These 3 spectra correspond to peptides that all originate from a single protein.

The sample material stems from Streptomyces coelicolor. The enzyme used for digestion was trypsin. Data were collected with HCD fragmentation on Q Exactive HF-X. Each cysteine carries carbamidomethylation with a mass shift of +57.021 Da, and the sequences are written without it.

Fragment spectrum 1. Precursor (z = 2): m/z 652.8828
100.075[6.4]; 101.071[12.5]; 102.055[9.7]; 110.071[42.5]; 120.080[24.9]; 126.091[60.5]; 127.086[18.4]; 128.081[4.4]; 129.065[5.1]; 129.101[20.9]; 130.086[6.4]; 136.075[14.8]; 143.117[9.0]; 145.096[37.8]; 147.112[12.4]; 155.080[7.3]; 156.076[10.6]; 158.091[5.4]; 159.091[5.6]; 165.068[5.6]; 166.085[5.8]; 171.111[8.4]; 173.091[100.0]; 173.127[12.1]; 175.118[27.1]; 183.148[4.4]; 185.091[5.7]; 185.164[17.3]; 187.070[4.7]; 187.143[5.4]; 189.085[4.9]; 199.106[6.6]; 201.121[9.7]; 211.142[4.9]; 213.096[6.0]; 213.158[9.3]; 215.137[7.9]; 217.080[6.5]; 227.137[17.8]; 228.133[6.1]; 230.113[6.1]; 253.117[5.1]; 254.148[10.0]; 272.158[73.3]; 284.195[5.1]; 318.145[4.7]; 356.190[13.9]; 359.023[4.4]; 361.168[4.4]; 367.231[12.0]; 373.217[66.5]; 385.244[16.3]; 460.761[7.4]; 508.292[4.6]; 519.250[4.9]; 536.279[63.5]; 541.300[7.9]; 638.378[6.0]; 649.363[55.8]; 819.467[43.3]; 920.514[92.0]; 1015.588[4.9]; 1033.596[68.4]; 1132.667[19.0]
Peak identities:
ion	m/z
b2	173.091
y7	920.514
b3	272.158
y8	1033.596
y3	373.217
y4	536.279
K(ac)-17 immonium	126.091
y5	649.363
y6	819.467
a2	145.096
y1	175.118
y9	1132.667
internal VL-28	185.164
b4	385.244
Y immonium	136.075
y3-17	356.190
b4-18	367.231
b3-18	254.148
internal VL	213.158
K(ac) immonium	143.117
internal AV	171.111
internal LT	215.137
y7(2+)	460.761
b2-18	155.080
internal PT	199.106
b6-18	638.378
internal LT-28	187.143
y1-17	158.091
internal K(ac)L	284.195
y4-17	519.250
y8-18	1015.588
y8-18(2+)	508.292
Possible sequences:
1) TAVLTK(ac)LYPTR (0.99)

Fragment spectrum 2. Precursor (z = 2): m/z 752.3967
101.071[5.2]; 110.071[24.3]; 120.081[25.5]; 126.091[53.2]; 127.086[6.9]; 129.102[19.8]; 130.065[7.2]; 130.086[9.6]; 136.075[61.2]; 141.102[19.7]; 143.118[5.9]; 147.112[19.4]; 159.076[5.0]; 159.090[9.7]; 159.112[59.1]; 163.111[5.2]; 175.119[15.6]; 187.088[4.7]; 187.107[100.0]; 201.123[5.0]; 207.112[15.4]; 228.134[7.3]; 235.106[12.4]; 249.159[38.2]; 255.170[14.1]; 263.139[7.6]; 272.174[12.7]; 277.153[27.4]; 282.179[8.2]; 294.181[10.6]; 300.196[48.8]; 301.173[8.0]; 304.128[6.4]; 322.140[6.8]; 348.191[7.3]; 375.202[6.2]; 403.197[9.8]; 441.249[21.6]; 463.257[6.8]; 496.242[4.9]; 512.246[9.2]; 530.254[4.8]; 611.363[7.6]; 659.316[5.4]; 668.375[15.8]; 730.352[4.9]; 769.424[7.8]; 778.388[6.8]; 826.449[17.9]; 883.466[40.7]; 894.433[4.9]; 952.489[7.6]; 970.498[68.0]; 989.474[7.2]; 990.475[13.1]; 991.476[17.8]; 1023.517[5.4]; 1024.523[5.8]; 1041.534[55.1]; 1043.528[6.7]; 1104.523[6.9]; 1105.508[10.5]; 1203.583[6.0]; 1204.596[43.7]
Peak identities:
ion	m/z
b2	187.107
y9	970.498
Y immonium	136.075
a2	159.112
y10	1041.534
K(ac)-17 immonium	126.091
y11	1204.596
y8	883.466
y2-17	277.153
F immonium	120.081
y3	441.249
y1-18	129.102
y1	147.112
y7	826.449
y5	668.375
internal YA-28	207.112
internal YA	235.106
y2	294.181
y1-17	130.086
b3-18	282.179
y6	769.424
y9-18	952.489
internal GK(ac)	228.134
internal IYA	348.191
internal YAS	322.140
b4	463.257
internal YAS-18	304.128
internal GK(ac)F	375.202
K(ac) immonium	143.118
y10-18+i	1024.523
y10-18	1023.517
internal AS	159.076
Possible sequences:
1) SVIYASGGTGK(ac)FFK (0.99)

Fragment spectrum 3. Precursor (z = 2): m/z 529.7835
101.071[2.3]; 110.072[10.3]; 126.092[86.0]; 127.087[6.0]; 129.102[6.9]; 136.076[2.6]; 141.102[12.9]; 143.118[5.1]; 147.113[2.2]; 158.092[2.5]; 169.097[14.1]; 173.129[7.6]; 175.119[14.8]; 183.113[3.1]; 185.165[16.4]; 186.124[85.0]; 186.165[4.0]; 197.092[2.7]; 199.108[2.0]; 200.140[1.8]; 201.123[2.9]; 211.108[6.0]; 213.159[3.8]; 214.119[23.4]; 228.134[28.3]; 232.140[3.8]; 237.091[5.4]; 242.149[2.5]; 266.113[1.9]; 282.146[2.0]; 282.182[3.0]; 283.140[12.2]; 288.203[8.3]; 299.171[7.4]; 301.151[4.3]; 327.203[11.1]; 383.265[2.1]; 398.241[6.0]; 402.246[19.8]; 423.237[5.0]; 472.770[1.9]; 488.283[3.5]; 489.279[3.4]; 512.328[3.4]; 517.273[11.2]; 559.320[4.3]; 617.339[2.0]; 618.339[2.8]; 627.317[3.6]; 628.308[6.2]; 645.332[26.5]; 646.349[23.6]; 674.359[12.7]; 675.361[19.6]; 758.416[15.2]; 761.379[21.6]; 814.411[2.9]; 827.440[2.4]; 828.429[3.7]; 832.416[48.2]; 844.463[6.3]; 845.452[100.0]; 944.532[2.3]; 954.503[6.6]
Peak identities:
ion	m/z
y7	845.452
K(ac)-17 immonium	126.092
a2	186.124
internal K(ac)G	228.134
y5	645.332
b2	214.119
y3	402.246
y6	758.416
y1	175.119
b3-18	283.140
y4	517.273
internal SI-28	173.129
y5-17	628.308
K(ac) immonium	143.118
b3	301.151
y2	232.140
y7-17	828.429
y5-18	627.317
internal SI-18	183.113
internal SI	201.123
b2-17	197.092
internal IQ	242.149
y1-17	158.092
Q immonium	101.071
internal K(ac)G-28	200.140
Possible sequences:
1) NVSIQDK(ac)GR (0.99)

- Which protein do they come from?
  Succinate dehydrogenase flavoprotein subunit (dhsA, Q9KZ90).

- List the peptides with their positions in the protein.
  TAVLTKLYPTR (30-40), SVIYASGGTGKFFK (197-210), NVSIQDKGR (490-498).

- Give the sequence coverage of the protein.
  Coverage: 34 of 584 residues, 6%.